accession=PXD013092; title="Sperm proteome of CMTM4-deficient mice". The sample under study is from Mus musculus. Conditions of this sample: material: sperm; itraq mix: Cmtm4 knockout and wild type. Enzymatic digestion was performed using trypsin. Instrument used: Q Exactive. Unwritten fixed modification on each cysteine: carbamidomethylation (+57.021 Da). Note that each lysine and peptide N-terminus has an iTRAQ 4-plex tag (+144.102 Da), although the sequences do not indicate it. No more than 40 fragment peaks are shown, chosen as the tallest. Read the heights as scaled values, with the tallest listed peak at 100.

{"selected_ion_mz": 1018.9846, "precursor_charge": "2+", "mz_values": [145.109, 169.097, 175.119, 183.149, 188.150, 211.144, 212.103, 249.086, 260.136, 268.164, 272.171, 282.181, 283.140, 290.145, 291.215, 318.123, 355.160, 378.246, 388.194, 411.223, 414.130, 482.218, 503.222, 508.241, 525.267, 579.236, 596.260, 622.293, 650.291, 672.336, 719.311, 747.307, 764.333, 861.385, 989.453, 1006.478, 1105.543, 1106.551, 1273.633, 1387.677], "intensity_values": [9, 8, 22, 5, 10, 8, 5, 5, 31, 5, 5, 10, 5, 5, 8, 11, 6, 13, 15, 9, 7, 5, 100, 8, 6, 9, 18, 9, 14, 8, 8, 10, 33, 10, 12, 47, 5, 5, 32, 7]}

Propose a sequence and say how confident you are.
DQDFNPAVPLAENFCR
Conf.: 99%
Also possible: nothing close

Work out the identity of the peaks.
| m/z | ion |
|---|---|
| 145.109 | whole tag |
| 169.097 | int PA |
| 175.119 | y1 |
| 183.149 | int PL-CO |
| 211.144 | int PL |
| 212.103 | int NP |
| 260.136 | b1 |
| 268.164 | int PAV |
| 282.181 | int PLA |
| 283.140 | int NPA |
| 318.123 | y2-NH3 |
| 388.194 | b2 |
| 411.223 | int PLAE |
| 482.218 | y3 |
| 503.222 | b3 |
| 525.267 | int PLAEN |
| 579.236 | y4-NH3 |
| 596.260 | y4 |
| 622.293 | a4 |
| 650.291 | b4 |
| 672.336 | int PLAENF |
| 747.307 | b5-NH3 |
| 764.333 | b5 |
| 861.385 | b6 |
| 989.453 | y8-NH3 |
| 1006.478 | y8 |
| 1105.543 | y9 |
| 1106.551 | y9 iso1 |
| 1273.633 | y11 |
| 1387.677 | y12 |

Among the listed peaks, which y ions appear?
y1, y3, y4, y8, y9, y11 and y12.